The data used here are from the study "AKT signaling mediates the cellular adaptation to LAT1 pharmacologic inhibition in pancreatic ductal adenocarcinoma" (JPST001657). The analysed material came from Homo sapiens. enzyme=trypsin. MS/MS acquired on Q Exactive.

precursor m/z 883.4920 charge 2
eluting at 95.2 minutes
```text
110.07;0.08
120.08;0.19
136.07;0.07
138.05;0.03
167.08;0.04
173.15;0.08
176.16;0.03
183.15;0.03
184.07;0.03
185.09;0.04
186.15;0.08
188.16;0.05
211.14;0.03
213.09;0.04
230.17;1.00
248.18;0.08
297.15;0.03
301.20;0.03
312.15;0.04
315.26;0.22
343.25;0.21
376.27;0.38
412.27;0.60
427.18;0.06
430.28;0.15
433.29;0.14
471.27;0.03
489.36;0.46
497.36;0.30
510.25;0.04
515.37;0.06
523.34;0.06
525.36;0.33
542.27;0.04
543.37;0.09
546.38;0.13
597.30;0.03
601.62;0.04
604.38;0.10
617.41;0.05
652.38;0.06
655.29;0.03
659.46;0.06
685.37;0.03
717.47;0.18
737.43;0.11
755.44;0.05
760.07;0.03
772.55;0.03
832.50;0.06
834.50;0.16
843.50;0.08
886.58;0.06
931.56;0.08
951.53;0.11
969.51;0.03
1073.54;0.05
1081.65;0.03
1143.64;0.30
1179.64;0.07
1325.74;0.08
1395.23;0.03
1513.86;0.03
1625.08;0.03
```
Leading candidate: [TMT6plex]-IS[Phospho]IPDVDLDLK[TMT6plex]
How sure: 99%
PTMs: a TMT 6/10/11-plex tag on the N-terminus, phosphorylation on S2 and a TMT 6/10/11-plex tag on K11
Mass error: +0.8 ppm
Bonds covered: 9 of 10
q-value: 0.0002
Order taken from the database: P4-D5
Assignments: y1 = 376.27; y2 = 489.36; y3 = 604.38; y4 = 717.47; y5 = 832.50; y6 = 931.56; y8 = 1143.64; b1 = 343.25; b2 = 510.25; y10-98 = 1325.74; b2-98 = 412.27; b3-98 = 525.36; b5-98 = 737.43; b7-98 = 951.53; b9-98 = 1179.64; a1 = 315.26; parent-98^2+ = 834.50; int IP-28 = 183.15; int PD-28 = 185.09; int IP = 211.14; int PD = 213.09; int PDV = 312.15; int PDVD = 427.18; int PDVDLD = 655.29; intact tag = 230.17